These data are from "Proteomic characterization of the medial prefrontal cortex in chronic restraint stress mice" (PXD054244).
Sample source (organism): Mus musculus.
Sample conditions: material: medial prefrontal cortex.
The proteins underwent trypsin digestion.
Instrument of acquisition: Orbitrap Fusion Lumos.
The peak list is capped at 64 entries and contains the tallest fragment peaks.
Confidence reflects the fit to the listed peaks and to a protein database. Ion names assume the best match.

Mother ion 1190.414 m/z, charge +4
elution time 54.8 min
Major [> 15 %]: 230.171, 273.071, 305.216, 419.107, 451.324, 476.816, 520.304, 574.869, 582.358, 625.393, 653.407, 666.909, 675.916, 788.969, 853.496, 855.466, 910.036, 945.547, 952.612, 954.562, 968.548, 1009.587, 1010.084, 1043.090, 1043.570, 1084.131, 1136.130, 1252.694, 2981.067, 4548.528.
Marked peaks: 451.324 y1 +K(+304.21), 582.358 y2 +M, 653.407 y3 +A, 855.466 y5 +SD, 968.548 y6 +I, 1252.694 y9 +GNI, 1043.090 y14²⁺, 520.304 b2 +(+304.21)-QS, 952.612 b3 +K(+304.21), 476.816 b3²⁺, 574.869 b5²⁺ +PV, 625.393 b6²⁺ +T, 675.916 b7²⁺ +T, 788.969 b9²⁺ +PE, 853.496 b10²⁺ +E, 910.036 b11²⁺ +I, 945.547 b12²⁺ +A, 1009.587 b13²⁺ +Q, 666.909 b7-H2O²⁺, 1136.130 b16-H2O²⁺, 305.216 tag ion, 1010.084 b13²⁺ M+1
Assignment: (+304.21)-QSK(+304.21)PVTTPEEIAQVATISANGDK(+304.21)DIGNIISDAMK(+304.21) - confident, 98%
Matched intensity: 81%
Cleavages seen: 17 of 33
Source protein: 60 kDa heat shock protein, mitochondrial (Hspd1, P63038)
Organism: Mus musculus
Precursor neutral mass: 4757.627 Da
Residues whose order the peaks leave open: Q1-S2, P4-V5, P8-E9, V14-N20, G21-I25, G26-I28, S30-D31